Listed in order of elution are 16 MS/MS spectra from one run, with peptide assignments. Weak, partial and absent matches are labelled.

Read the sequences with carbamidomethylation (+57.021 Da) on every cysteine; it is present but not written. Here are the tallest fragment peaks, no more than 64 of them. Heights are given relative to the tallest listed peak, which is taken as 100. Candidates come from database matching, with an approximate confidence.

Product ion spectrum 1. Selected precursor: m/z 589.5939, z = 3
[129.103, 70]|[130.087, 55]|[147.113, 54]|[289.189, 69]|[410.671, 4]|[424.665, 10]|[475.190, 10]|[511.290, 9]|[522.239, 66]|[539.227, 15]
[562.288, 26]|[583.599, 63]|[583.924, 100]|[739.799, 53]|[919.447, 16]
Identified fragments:
  129.10 y1-H2O
  130.09 y1-NH3
  147.11 y1
  289.19 y3
  424.67 b7^2
  475.19 b8^2
  522.24 y14^3
  539.23 b9^2
  562.29 y6
  583.60 precursor-H2O^3
  583.92 precursor-NH3^3
  739.80 b13^2
  919.45 y9
Proposed sequence: SDNHEQHTQQSADAAK 0.90
Mods: none | Calculated monoisotopic mass: 1765.7616 Da | Matched intensity: 98% | Cleavages seen: 7 of 15 | Cleavage: one end was not made by the enzyme

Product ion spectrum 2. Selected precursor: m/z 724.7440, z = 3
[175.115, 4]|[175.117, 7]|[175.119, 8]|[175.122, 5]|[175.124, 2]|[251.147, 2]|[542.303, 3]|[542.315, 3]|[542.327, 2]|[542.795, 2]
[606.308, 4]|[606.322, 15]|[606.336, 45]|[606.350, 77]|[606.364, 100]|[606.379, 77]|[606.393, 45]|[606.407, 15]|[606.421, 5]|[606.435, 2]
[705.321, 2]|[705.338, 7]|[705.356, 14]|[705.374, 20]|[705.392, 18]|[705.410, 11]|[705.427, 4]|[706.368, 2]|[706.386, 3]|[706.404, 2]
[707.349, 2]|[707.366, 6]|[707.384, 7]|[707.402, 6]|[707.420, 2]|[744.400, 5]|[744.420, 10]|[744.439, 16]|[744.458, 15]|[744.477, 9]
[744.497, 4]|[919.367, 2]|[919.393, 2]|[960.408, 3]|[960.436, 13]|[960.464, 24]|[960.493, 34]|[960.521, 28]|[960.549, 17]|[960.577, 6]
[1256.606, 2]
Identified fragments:
  175.12 y1
  542.33 b6
  606.32 b13^2
  706.39 b15^2
  960.58 y9
Proposed sequence: KAAGLTSGSARPNTVKVGTVTR selected as M+1 0.35

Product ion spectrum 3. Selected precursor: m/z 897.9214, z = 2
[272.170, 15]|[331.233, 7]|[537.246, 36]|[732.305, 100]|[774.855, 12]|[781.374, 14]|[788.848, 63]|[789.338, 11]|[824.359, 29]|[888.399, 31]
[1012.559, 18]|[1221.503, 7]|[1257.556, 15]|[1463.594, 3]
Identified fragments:
  331.23 y3
  537.25 b5
  732.31 b14^2
  788.85 b15^2
  824.36 b16^2
  888.40 precursor-H2O^2
  1257.56 y12
  1463.59 b14
Proposed sequence: RGHADMGATGHEQDIAK selected as M+1 0.90
Mods: none | Calculated monoisotopic mass: 1792.8275 Da | Matched intensity: 79% | Cleavages seen: 4 of 16

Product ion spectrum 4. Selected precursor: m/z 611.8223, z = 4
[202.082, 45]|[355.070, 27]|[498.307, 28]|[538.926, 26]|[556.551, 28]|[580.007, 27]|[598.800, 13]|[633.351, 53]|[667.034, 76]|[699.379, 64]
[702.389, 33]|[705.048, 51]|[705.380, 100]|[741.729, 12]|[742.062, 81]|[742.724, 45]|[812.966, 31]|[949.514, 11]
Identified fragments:
  202.08 b2
  580.01 y15^3
  633.35 y16^3
  667.03 y17^3
  702.39 y6
  705.05 y18^3
  705.38 y18^3+i
  812.97 y14^2
Proposed sequence: SNQNTCINQRPLVSKGDKVQR selected as M+2 0.90
Mods: only the fixed ones | Calculated monoisotopic mass: 2441.2557 Da | Matched intensity: 55% | Cleavages seen: 7 of 20

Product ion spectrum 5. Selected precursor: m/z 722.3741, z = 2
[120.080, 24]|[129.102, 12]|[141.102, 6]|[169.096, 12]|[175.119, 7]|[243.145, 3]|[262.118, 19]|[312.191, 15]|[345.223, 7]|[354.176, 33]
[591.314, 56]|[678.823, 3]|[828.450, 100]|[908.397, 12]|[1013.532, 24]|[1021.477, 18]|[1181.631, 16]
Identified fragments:
  120.08 imm F
  141.10 internal-PA-CO
  169.10 internal-PA
  175.12 y1
  262.12 b2
  354.18 internal-PAGQ
  591.31 y12^2
  828.45 y8
  1013.53 y10
  1181.63 y12
Proposed sequence: FNPAGQPVEVSAAR selected as M+1 0.90
Mods: none | Calculated monoisotopic mass: 1441.7314 Da | Matched intensity: 81% | Cleavages seen: 4 of 13

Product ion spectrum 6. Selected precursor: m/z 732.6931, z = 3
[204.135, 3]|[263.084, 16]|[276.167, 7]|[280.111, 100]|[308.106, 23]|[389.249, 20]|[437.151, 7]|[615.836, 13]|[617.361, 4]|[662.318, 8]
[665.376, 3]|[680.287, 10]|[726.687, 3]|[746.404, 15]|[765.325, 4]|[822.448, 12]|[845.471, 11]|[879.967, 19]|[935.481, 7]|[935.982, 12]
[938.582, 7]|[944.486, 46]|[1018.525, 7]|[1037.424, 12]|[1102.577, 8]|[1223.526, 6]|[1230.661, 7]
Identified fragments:
  204.14 y2
  280.11 a2
  308.11 b2
  389.25 y4
  437.15 b3
  615.84 y11^2
  617.36 y6
  665.38 y12^2
  726.69 precursor-NH3^3
  746.40 y7
  822.45 y15^2
  845.47 y8
  879.97 y16^2
  935.48 y17-H2O^2
  935.98 y17-NH3^2
  944.49 y17^2
  1102.58 y10
  1230.66 y11
Proposed sequence: CFEDNSLVKEQVELDGKGK selected as M+1 0.99
Mods: only the fixed ones | Calculated monoisotopic mass: 2194.0576 Da | Matched intensity: 80% | Cleavages seen: 11 of 18

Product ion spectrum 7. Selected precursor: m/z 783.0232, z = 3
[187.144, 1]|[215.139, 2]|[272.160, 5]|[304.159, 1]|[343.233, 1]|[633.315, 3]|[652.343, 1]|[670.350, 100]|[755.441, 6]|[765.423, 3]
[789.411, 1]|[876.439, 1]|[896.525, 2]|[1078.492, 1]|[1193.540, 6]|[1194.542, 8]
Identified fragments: none made
Proposed sequence: unassigned

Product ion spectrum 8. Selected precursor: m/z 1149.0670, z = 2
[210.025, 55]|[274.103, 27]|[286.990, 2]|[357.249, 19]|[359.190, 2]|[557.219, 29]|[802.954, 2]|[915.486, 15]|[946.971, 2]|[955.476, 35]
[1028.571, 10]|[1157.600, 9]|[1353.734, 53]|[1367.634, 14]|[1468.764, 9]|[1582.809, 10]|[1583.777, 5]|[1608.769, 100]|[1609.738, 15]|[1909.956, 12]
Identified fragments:
  274.10 b3
  357.25 y3
  557.22 internal-PTEND
  915.49 y8
  946.97 y17-NH3^2
  955.48 y17^2
  1028.57 y9
  1353.73 y12
  1468.76 y13
  1582.81 y14
  1909.96 y17
Proposed sequence: TGDLPTENDPVELTNQNTPLK selected as M+1 0.90
Mods: none | Calculated monoisotopic mass: 2295.1230 Da | Matched intensity: 52% | Cleavages seen: 8 of 20

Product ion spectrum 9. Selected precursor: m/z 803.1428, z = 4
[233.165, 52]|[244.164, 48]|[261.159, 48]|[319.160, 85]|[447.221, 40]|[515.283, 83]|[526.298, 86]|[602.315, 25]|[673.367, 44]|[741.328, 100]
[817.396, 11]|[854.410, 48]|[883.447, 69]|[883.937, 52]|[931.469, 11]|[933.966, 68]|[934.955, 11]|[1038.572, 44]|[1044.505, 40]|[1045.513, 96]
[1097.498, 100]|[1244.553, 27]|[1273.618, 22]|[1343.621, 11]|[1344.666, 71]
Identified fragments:
  319.16 y3
  447.22 b8-H2O^2
  515.28 y5
  602.32 y6
  673.37 internal-PVKGQY
  741.33 b6
  817.40 y8
  854.41 b7
  883.45 y16^2
  933.97 y17^2
  1097.50 b10
  1244.55 b11
  1343.62 b12
Proposed sequence: SRYGNYIGGEFVTPVKGQYFENTSPVN(+0.98)GK 0.85
Mods: deamidation on N27 | Calculated monoisotopic mass: 3208.5465 Da | Matched intensity: 55% | Cleavages seen: 10 of 28

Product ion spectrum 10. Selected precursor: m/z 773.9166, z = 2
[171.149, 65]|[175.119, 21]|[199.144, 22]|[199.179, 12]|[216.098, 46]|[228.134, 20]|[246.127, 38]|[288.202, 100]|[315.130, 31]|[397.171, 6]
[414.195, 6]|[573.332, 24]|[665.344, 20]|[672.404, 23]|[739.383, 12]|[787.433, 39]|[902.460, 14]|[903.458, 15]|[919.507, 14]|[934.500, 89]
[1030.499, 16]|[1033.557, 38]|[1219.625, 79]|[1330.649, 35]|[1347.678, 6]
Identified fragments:
  171.15 a2
  175.12 y1
  199.14 b2
  228.13 internal-VQ
  288.20 y2
  315.13 internal-QGE
  414.20 internal-VQGE
  573.33 y5
  665.34 y12-H2O^2
  672.40 y6
  787.43 y7
  934.50 y8
  1033.56 y9
  1219.63 y11
  1330.65 y12-NH3
  1347.68 y12
Proposed sequence: VVQGEVFDVAVDIR selected as M+1 0.98
Mods: none | Calculated monoisotopic mass: 1544.8199 Da | Matched intensity: 78% | Cleavages seen: 9 of 13

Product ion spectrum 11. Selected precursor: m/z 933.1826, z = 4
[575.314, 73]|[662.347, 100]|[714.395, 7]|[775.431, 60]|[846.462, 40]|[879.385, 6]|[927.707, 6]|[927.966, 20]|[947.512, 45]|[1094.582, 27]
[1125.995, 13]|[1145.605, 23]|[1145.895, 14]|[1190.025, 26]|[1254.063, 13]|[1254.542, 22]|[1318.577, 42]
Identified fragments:
  575.31 y5
  662.35 y6
  714.40 b6
  775.43 y7
  846.46 y8
  879.39 b24^3
  947.51 y9
  1094.58 y10
  1126.00 b21^2
  1190.03 b22^2
  1254.06 b23^2
  1318.58 b24^2
Proposed sequence: MRELALQSAN(+0.98)GSNSDDDRASMQQEFTALSGELTR 0.70; alternatively MRELALQSANGSN(+0.98)SDDDRASMQQEFTALSGELTR 0.15

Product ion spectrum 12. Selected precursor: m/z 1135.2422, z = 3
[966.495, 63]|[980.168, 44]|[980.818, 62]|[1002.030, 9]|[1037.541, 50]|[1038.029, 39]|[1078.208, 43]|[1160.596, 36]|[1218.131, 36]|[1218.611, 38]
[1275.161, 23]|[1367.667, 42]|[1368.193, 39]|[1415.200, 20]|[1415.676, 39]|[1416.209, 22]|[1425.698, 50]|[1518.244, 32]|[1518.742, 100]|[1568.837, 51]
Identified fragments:
  966.50 y18^2
  1002.03 y19^2
  1037.54 y20^2
  1160.60 y22^2
  1218.13 y23^2
  1367.67 y26^2
  1416.21 y27-H2O^2
  1518.24 y28^2
  1518.74 y28^2+i
  1568.84 y15
Proposed sequence: AVPVWDDALDFVAAPEHPLANNQSVSLADIAR selected as M+2 0.50; alternatively AVPVWDDALDFVAAPEHPLASNQQVSLADVAR selected as M+2 0.40

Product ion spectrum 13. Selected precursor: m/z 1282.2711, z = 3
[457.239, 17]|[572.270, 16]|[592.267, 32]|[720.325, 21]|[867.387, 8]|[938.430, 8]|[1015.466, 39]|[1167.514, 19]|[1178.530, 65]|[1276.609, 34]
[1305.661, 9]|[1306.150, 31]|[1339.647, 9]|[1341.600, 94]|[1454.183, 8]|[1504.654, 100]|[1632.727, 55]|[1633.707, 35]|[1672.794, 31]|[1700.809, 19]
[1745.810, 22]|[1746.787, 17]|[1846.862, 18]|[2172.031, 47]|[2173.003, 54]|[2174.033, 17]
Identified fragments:
  457.24 y3
  572.27 y4
  592.27 b5
  720.33 b6
  867.39 b7
  938.43 b8
  1015.47 y8
  1167.51 b11
  1178.53 y9
  1276.61 precursor-NH3^3
  1339.65 y21^2
  1341.60 y10
  1454.18 y24^2
  1504.65 y11
  1633.71 y12
  1672.79 b15
  1700.81 y28^2
  1746.79 y13
  2173.00 y17
Proposed sequence: DSNKFQFAGGDYKLTPDLTLQ(+0.98)YYYSNLEDFYK 0.80

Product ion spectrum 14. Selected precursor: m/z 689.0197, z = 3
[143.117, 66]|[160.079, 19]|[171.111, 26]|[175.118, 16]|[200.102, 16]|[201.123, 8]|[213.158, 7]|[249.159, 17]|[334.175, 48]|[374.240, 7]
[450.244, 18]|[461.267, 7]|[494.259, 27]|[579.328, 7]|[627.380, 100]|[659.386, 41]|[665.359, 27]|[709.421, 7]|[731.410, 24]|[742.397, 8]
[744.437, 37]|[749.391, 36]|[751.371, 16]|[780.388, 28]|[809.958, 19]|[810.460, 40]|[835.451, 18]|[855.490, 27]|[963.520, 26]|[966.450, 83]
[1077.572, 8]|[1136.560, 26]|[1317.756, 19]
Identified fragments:
  374.24 y4
  461.27 y5
  665.36 y7
  780.39 y8
  966.45 y10
  1136.56 y12
Proposed sequence: MTPWLTVVGIGEDGFSGLGK selected as M+1 0.90
Mods: none | Calculated monoisotopic mass: 2063.0398 Da | Matched intensity: 20% | Cleavages seen: 6 of 19

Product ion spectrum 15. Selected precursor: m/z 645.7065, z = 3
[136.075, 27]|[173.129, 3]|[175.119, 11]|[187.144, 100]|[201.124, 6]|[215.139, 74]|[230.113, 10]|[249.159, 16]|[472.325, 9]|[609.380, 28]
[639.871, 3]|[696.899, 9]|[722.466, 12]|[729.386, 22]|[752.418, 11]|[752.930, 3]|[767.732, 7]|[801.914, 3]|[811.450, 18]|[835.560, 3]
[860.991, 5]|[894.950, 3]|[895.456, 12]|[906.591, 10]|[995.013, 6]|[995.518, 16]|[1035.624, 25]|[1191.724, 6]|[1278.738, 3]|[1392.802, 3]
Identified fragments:
  175.12 y1
  639.87 y10^2
  752.42 y12-NH3^2
  860.99 y14^2
  1278.74 y10
Proposed sequence: IVAELENQLQTRLLHR selected as M+2 0.60

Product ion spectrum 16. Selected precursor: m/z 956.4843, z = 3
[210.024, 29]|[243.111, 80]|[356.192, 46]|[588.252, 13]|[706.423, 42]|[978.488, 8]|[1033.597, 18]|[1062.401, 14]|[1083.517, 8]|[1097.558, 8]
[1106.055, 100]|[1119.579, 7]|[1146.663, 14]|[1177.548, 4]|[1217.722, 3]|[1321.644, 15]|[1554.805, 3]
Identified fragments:
  588.25 b10^2
  706.42 y6
  1033.60 y9
  1062.40 b9
  1146.66 y10
  1217.72 y11
Proposed sequence: HTDEGVEYMIASESVALDVLGFTLIR selected as M+2 0.60

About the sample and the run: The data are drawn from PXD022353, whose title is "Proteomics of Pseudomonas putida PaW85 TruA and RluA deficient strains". The analysed material came from Pseudomonas putida KT2440. Experimental condition: strain: PaW85 (KT2440 isogenic); material: whole cells; genotype: truA deletion; medium: M9 glucose + casamino acids; time: mid-log phase. Digestion was done with trypsin. Acquired on LTQ Orbitrap XL.